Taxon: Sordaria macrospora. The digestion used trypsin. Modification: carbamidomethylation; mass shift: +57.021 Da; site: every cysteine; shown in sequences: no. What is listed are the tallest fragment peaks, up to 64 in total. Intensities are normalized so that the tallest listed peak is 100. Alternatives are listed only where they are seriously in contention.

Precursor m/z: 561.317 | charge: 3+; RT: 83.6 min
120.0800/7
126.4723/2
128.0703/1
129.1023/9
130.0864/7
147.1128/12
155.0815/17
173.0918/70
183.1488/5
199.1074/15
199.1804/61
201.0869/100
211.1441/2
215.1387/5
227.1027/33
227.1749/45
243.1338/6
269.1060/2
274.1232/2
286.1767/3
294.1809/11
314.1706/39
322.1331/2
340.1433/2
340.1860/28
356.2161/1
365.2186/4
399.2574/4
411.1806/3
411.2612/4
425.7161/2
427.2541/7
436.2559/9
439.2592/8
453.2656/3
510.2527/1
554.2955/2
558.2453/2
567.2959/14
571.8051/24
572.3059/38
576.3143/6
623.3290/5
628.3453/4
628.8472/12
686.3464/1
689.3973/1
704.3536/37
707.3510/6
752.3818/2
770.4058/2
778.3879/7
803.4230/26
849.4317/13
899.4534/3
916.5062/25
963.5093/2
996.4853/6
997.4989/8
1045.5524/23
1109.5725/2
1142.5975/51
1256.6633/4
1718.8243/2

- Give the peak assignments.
  147.11 y1 +K | 294.18 y2 +F | 365.22 y3 +A | 436.26 y4 +A | 567.30 y5 +M | 704.35 y6 +H | 803.42 y7 +V | 916.51 y8 +L | 1045.55 y9 +E | 1142.60 y10 +P | 571.81 y10++ | 628.35 y11++ +L | 201.09 b2 +AE | 314.17 b3 +L | 427.25 b4 +I | 129.10 y1-H2O | 130.09 y1-NH3 | 173.09 a2 | 286.18 a3 | 399.26 a4 | 183.15 internal LP-CO | 199.11 internal PE-CO | 199.18 internal LI-CO | 211.14 internal LP | 215.14 internal EL-CO | 227.10 internal PE | 227.17 internal LI | 243.13 internal EL | 269.11 internal HM | 274.12 internal MAA | 340.14 internal HMA | 340.19 internal LPE | 356.22 internal ELI | 411.18 internal HMAA | 576.31 internal PELVH | 707.35 internal PELVHM | 120.08 imm. F

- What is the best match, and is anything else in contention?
  AELILPELVHMAAFK - secure

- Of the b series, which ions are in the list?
  b2, b3 and b4.

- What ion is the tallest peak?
  At m/z 201.0869 the ion is b2, which denotes the first 2 residues (AE), charge 1+.

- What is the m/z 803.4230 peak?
  m/z 803.4230: y7, the last 7 residues (VHMAAFK), charge 1+.